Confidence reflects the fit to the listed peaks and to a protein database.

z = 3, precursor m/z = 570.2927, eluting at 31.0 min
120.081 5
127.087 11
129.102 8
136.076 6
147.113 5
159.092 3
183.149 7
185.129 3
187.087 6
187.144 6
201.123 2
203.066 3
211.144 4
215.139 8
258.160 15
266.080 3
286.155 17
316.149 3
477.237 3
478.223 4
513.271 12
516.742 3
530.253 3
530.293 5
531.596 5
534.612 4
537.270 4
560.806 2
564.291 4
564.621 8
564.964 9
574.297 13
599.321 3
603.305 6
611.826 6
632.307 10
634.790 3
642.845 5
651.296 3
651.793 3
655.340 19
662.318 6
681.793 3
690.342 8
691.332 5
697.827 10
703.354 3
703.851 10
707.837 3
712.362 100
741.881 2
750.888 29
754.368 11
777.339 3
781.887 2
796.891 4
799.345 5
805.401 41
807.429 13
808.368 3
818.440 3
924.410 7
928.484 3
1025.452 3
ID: VWNSYLQKSGEIER, 99%
Mods: none; Formula: C76H117N21O24; Calculated mass: 1707.8580 Da; Mass error: -1.0 ppm; Intensity explained: 50%; Bonds covered: 9 of 13; Stretches of unproven order: L6-Q7, G10-I12, E13-R14
Assigned peaks: 136.076 = imm. Y | 159.092 = imm. W | 258.160 = a2 | 286.155 = b2 | 530.293 = y9²⁺ | 537.270 = y13³⁺ | 564.291 = prec-H2O³⁺ | 564.621 = prec-NH3³⁺ | 603.305 = y5 | 611.826 = y10²⁺ | 655.340 = y11²⁺ | 690.342 = y6 | 703.354 = b12²⁺ | 703.851 = y12-NH3²⁺ | 712.362 = y12²⁺ | 796.891 = y13-NH3²⁺ | 805.401 = y13²⁺ | 818.440 = y7 | 928.484 = y8-H2O

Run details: Conditions of this sample: run type: standard. Fragmentation type: HCD. The peptides are synthetic standards.